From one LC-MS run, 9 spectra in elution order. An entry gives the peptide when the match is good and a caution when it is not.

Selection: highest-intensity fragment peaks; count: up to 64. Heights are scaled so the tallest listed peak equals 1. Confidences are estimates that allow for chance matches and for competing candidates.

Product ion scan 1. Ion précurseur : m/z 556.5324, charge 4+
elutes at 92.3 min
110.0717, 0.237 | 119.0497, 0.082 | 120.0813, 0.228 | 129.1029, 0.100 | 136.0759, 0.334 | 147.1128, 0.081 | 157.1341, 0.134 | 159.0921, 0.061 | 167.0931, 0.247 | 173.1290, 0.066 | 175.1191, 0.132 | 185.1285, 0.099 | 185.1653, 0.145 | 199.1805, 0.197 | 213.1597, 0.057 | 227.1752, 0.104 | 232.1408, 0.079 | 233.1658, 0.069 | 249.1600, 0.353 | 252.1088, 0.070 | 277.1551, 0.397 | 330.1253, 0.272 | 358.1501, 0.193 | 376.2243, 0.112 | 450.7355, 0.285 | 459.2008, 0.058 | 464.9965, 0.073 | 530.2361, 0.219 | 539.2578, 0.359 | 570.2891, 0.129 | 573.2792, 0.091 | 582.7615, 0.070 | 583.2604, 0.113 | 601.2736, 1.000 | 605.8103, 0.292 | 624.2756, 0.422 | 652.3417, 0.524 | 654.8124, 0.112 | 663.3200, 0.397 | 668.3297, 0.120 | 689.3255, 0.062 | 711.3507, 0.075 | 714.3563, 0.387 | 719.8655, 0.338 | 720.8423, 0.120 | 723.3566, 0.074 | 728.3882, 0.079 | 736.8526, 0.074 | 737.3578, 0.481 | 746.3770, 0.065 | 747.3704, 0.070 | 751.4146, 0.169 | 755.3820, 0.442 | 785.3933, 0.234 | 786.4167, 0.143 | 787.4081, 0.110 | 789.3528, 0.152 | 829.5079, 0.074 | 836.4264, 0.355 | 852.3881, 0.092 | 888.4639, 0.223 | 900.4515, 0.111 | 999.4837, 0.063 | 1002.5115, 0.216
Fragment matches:
175.12 → y1
539.26 → y4
652.34 → y5
751.41 → y6
888.46 → y7
1002.51 → y8
570.29 → y9++
605.81 → y10++
663.32 → y11++
719.87 → y12++
755.38 → y13++
358.15 → b2
459.20 → b3
530.24 → b4
601.27 → b5
714.36 → b6
785.39 → b7
668.33 → b12++
736.85 → b13++
654.81 → y11-NH3++
711.35 → y12-NH3++
746.38 → y13-H2O++
583.26 → b5-H2O
167.09 → a1
573.28 → a5
157.13 → internal AI-CO
185.13 → internal AI
185.17 → internal VL-CO
213.16 → internal VL
249.16 → internal LY-CO
252.11 → internal HN
277.16 → internal LY
376.22 → internal VLY
110.07 → imm. H
136.08 → imm. Y
Candidates, best first:
1. H[Carbamidomethyl]YTAAIALDAHNHVLYSNR | 0.70

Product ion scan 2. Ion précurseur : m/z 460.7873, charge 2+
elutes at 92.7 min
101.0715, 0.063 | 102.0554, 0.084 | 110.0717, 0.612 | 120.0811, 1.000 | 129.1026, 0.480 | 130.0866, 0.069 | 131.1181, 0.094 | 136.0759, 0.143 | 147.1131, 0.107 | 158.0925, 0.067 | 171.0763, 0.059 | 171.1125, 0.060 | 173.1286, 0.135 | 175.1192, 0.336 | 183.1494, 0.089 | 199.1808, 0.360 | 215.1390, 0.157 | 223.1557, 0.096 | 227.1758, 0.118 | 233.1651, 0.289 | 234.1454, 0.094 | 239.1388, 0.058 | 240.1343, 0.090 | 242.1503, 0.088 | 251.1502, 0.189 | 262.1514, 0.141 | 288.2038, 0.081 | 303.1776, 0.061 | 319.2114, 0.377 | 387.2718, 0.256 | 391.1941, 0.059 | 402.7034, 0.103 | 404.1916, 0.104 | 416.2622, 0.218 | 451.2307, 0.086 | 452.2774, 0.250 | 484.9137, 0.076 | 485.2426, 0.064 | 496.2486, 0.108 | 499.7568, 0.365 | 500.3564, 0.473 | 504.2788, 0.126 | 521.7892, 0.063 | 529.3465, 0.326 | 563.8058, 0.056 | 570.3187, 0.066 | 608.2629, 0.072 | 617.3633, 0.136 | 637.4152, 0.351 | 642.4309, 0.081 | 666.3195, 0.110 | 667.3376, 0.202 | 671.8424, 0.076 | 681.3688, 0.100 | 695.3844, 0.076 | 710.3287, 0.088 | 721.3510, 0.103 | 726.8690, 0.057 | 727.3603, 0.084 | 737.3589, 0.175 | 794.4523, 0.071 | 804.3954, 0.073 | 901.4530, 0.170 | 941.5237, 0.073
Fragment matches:
175.12 → y1
288.20 → y2
387.27 → y3
500.36 → y4
637.42 → y5
319.21 → y5++
171.08 → b2
158.09 → y1-NH3
452.28 → parent-NH3++
110.07 → imm. H
Candidates, best first:
1. ST[Dehydrated]LHLVLR | 0.40
2. S[Dehydrated]TLHLVLR | 0.35
3. S[Dehydrated]TLHLVIR | 0.10

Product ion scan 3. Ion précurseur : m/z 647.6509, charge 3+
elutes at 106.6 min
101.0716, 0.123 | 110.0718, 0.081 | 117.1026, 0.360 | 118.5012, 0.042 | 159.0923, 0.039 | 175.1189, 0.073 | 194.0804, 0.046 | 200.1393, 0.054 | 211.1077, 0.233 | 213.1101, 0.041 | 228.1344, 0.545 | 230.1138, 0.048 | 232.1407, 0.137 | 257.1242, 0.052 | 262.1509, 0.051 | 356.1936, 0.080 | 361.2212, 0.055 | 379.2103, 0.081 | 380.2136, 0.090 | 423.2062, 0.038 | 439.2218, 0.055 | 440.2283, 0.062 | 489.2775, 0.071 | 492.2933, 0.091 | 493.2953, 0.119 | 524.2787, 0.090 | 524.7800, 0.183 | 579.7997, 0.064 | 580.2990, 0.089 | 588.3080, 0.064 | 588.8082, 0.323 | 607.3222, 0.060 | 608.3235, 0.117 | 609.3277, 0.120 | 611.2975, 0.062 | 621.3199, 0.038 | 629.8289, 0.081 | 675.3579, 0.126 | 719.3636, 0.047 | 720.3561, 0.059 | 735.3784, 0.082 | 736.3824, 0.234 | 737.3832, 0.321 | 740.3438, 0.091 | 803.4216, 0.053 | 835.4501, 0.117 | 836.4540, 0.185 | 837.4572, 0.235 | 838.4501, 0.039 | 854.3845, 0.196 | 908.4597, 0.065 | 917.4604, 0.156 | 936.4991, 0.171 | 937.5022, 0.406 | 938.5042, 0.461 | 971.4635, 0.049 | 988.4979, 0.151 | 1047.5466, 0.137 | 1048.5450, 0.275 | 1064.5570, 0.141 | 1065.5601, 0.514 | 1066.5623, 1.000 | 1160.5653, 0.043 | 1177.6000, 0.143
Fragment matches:
175.12 → y1
262.15 → y2
361.22 → y3
489.28 → y4
675.36 → y5
803.42 → y6
917.46 → y7
988.50 → y8
611.30 → b6
740.34 → b7
854.38 → b8
971.46 → y8-NH3
211.11 → b4-H2O++
101.07 → imm. Q
110.07 → imm. H
159.09 → imm. W
Candidates, best first:
1. HMGITAENVANQWQVSR | 0.99
Precursor mass error: -0.7 ppm
Backbone bonds with an ion: 11 of 16
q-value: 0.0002
Peptide ends: one end was not made by the enzyme

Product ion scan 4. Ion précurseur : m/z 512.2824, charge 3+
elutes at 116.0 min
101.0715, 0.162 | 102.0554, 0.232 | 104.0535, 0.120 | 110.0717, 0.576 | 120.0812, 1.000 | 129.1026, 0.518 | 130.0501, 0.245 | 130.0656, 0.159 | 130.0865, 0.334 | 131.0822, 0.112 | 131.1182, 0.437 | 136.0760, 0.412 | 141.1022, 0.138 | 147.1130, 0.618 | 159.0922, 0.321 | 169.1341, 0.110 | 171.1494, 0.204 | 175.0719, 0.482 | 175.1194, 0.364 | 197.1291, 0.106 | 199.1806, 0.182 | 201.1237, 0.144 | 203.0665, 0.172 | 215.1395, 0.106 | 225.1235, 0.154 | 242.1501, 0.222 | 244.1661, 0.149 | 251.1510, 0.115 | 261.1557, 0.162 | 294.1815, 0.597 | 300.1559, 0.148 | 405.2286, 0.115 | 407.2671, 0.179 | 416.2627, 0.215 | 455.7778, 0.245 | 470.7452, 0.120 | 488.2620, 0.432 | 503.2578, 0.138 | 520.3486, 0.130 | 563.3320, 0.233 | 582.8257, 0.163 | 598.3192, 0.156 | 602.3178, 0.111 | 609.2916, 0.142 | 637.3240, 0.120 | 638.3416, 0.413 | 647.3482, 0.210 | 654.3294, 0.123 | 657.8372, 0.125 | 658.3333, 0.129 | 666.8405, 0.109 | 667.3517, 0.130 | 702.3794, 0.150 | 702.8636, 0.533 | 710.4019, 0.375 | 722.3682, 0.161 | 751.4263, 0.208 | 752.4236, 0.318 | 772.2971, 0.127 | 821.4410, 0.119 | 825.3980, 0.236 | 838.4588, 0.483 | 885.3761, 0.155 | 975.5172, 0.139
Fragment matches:
147.11 → y1
294.18 → y2
407.27 → y3
520.35 → y4
582.83 → y9++
647.35 → y10++
242.15 → b2
129.10 → y1-H2O
130.09 → y1-NH3
638.34 → y10-H2O++
702.86 → y11-NH3++
225.12 → b2-NH3
885.38 → b7-NH3
101.07 → imm. Q
102.06 → imm. E
120.08 → imm. F
Candidates, best first:
1. LQEAC[Carbamidomethyl]K[Carbamidomethyl]DILLFK | 0.70

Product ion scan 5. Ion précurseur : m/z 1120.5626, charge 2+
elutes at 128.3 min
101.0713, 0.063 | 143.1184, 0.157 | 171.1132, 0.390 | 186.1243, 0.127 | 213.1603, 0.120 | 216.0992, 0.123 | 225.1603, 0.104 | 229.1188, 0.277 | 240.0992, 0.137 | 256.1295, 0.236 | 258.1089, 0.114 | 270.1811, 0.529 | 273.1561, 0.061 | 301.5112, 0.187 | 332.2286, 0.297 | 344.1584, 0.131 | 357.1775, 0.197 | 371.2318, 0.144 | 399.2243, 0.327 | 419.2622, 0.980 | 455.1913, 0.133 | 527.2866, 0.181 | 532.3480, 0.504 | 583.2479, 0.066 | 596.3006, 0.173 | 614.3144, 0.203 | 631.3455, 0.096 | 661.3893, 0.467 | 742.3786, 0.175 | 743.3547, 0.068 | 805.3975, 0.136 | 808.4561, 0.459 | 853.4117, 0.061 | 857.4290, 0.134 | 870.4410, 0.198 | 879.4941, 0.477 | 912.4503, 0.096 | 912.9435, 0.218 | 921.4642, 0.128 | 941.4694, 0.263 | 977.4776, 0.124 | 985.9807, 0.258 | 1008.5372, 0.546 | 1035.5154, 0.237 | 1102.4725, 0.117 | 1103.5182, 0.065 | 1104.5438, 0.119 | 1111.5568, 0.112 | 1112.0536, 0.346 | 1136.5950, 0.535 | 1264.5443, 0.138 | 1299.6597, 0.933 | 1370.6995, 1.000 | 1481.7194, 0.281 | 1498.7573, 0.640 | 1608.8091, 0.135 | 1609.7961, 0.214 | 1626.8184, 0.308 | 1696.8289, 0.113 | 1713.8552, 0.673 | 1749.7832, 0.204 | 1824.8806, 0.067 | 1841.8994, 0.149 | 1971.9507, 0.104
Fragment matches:
332.23 → y2
419.26 → y3
532.35 → y4
661.39 → y5
808.46 → y6
879.49 → y7
1008.54 → y8
1136.60 → y9
1299.66 → y10
1370.70 → y11
1498.76 → y12
1626.82 → y13
1713.86 → y14
857.43 → y14++
1841.90 → y15
921.46 → y15++
985.98 → y16++
1035.52 → y17++
171.11 → b2
270.18 → b3
399.22 → b4
527.29 → b5
614.31 → b6
742.38 → b7
870.44 → b8
941.47 → b9
1104.54 → b10
1481.72 → y12-NH3
1608.81 → y13-H2O
1609.80 → y13-NH3
805.40 → y13-NH3++
1696.83 → y14-NH3
1824.88 → y15-NH3
912.45 → y15-H2O++
912.94 → y15-NH3++
977.48 → y16-NH3++
596.30 → b6-H2O
853.41 → b8-NH3
143.12 → a2
371.23 → a4
1111.56 → parent-H2O++
1112.05 → parent-NH3++
213.16 → internal IV
216.10 → internal QS
229.12 → internal VE
240.10 → internal EQ-H2O
258.11 → internal EQ
273.16 → internal SK[Carbamidomethyl]
344.16 → internal QSQ
357.18 → internal VEQ
101.07 → imm. Q
Candidates, best first:
1. GIVEQSQQAYQEAFEISK[Carbamidomethyl]K | 0.55
2. GIVEQSQQAYQEAFEISKK[Carbamidomethyl] | 0.15
These differ only in where the modification sits.

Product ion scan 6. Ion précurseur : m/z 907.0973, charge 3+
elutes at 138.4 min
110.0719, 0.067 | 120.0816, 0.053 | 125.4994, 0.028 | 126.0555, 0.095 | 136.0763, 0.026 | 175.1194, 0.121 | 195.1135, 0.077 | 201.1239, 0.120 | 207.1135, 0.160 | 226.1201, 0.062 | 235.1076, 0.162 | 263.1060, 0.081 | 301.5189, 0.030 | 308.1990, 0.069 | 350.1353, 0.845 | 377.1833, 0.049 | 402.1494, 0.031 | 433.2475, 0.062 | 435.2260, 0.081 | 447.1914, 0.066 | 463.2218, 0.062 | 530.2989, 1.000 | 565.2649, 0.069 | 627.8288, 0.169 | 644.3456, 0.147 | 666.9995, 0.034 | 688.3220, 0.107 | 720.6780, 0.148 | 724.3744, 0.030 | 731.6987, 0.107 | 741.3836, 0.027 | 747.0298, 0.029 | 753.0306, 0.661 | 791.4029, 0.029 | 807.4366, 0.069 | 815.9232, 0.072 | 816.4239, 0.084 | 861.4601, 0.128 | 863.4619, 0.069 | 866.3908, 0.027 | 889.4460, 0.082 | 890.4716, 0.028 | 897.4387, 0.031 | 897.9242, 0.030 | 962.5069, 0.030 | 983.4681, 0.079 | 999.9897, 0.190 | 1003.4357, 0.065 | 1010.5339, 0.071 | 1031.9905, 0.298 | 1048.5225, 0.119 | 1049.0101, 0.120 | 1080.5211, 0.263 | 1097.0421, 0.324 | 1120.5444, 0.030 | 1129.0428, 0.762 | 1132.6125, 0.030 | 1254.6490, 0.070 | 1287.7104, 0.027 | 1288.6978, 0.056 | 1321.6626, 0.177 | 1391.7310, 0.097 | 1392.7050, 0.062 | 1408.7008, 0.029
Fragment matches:
175.12 → y1
863.46 → y7
1010.53 → y8
1254.65 → y10
627.83 → y10++
1391.73 → y11
983.47 → y16++
1031.99 → y17++
1080.52 → y18++
1129.04 → y19++
235.11 → b2
350.14 → b3
463.22 → b4
999.99 → y17-CH4SO++
1048.52 → y18-CH4SO++
1097.04 → y19-CH4SO++
1120.54 → y19-NH3++
207.11 → a2
435.23 → a4
195.11 → internal PP
201.12 → internal IS
263.11 → internal FD
308.20 → internal IPP
110.07 → imm. H
120.08 → imm. F
Candidates, best first:
1. SFDIPPPPM[Oxidation]QSDHPFFSTISK[Carbamidomethyl]DR | 0.65

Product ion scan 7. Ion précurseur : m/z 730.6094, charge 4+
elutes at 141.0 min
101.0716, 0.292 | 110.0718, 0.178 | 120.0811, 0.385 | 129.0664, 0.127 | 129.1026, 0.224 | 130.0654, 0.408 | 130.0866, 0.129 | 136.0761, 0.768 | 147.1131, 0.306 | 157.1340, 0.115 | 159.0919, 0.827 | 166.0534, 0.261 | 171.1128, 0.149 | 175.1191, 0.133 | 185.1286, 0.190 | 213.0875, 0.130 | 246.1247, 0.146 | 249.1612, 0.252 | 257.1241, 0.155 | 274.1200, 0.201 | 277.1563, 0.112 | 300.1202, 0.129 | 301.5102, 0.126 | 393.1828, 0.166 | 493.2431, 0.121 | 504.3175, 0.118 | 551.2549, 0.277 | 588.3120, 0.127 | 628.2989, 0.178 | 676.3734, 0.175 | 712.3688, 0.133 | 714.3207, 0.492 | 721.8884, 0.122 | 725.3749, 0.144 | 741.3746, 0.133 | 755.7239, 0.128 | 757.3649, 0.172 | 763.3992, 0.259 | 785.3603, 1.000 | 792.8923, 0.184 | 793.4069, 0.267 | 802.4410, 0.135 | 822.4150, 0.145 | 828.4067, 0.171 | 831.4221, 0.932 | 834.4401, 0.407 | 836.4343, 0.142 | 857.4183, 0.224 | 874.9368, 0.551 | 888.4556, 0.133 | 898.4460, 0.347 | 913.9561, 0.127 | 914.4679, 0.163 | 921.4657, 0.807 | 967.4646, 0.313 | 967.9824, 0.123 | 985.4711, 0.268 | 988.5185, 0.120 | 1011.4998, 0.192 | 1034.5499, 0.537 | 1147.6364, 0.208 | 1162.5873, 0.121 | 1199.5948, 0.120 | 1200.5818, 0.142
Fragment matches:
147.11 → y1
504.32 → y4
676.37 → y6
763.40 → y7
834.44 → y8
921.47 → y9
1034.55 → y10
1147.64 → y11
725.37 → y14++
831.42 → y16++
874.94 → y17++
967.98 → y18++
1011.50 → y19++
712.37 → y20+++
551.25 → b6
714.32 → b7
785.36 → b8
393.18 → b8++
898.45 → b9
985.47 → b10
493.24 → b10++
129.10 → y1-H2O
130.09 → y1-NH3
822.42 → y16-H2O++
967.46 → b10-H2O
757.36 → a8
157.13 → internal AI-CO
171.11 → internal GI
185.13 → internal AI
213.09 → internal PD
246.12 → internal SW-CO
249.16 → internal IY-CO
274.12 → internal SW
277.16 → internal IY
300.12 → internal SPD
628.30 → internal PDSSQL
101.07 → imm. Q
110.07 → imm. H
136.08 → imm. Y
159.09 → imm. W
Candidates, best first:
1. AHDGGIYAISWSPDSSQLLSASGDK[Carbamidomethyl]TAK | 0.70

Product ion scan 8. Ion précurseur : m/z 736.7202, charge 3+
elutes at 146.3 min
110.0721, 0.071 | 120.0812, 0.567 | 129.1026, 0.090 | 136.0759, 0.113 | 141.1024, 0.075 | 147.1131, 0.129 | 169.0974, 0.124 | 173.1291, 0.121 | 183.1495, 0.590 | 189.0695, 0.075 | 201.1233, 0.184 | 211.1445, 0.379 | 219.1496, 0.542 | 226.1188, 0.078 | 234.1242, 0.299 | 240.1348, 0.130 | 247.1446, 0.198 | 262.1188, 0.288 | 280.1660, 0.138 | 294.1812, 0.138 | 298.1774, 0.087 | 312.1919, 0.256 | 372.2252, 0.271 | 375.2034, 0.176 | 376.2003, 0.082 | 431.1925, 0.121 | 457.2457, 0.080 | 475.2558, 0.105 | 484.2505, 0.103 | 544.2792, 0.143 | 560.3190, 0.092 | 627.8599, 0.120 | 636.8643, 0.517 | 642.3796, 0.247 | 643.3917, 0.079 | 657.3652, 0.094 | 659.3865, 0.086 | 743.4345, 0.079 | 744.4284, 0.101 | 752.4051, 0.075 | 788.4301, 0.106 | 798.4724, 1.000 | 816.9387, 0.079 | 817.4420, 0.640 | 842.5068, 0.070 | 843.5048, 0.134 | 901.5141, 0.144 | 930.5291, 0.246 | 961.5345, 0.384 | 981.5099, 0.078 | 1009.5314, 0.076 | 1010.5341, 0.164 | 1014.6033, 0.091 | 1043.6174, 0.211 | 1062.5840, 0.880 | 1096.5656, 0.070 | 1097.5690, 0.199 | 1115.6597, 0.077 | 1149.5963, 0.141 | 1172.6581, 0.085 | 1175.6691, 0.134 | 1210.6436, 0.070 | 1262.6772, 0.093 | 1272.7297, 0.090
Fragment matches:
147.11 → y1
372.23 → y3
1149.60 → y9
1262.68 → y10
752.41 → y12++
816.94 → y13++
981.51 → y16++
247.14 → b2
129.10 → y1-H2O
219.15 → a2
120.08 → imm. F
136.08 → imm. Y
Candidates, best first:
1. FVETVELQISLK[Carbamidomethyl]NYDPQK | 0.20
2. FVETVELQISLKNYD[Carbamidomethyl]PQK | 0.15
These differ only in where the modification sits.

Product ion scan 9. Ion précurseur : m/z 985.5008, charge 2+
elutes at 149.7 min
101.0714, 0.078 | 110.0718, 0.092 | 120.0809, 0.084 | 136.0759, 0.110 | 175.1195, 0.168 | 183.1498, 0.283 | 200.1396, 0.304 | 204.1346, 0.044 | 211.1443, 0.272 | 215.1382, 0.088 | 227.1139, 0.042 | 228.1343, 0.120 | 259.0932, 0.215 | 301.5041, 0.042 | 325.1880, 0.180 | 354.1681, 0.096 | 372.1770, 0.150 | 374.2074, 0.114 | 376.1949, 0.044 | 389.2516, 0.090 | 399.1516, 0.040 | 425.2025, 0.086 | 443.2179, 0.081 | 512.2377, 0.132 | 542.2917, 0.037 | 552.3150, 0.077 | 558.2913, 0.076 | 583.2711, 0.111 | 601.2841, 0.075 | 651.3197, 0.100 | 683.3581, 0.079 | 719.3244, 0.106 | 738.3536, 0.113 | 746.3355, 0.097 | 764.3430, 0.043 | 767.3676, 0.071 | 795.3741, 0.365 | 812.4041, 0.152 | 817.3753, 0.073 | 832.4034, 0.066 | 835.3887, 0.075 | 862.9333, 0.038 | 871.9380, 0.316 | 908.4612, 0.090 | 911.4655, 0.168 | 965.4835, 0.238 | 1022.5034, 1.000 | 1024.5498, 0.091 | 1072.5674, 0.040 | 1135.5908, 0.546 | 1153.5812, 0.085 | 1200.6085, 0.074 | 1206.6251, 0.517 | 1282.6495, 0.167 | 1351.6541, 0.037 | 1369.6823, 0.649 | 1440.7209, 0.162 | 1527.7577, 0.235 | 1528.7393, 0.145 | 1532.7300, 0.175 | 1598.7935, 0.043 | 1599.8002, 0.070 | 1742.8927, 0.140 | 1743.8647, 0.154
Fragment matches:
204.13 → y2
389.25 → y3
552.32 → y4
683.36 → y5
812.40 → y6
911.47 → y7
1024.55 → y8
1153.58 → y9
1282.65 → y10
1369.68 → y11
1532.73 → y12
871.94 → y14++
228.13 → b2
325.19 → b3
795.37 → y6-NH3
1135.59 → y9-H2O
1351.65 → y11-H2O
862.93 → y14-H2O++
200.14 → a2
354.17 → internal EEI-H2O
372.18 → internal EEI
374.21 → internal PIY
719.32 → internal PIYSEE
136.08 → imm. Y
Candidates, best first:
1. NLPIYSEEIVEMYK[Carbamidomethyl]GK | 0.70

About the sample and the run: Automated in-StageTip (PreOmics iST) lysis, reduction and alkylation at 95 °C, trypsin/LysC digestion; eukaryotic peptides fractionated into 8 high-pH reversed-phase fractions; nanoLC on uPAC micropillar columns, label-free DDA on Q Exactive HF-X. The sample: organism: Gallus gallus; fraction: high-pH fraction 7. The proteins had been digested by trypsin. Fragmentation by HCD.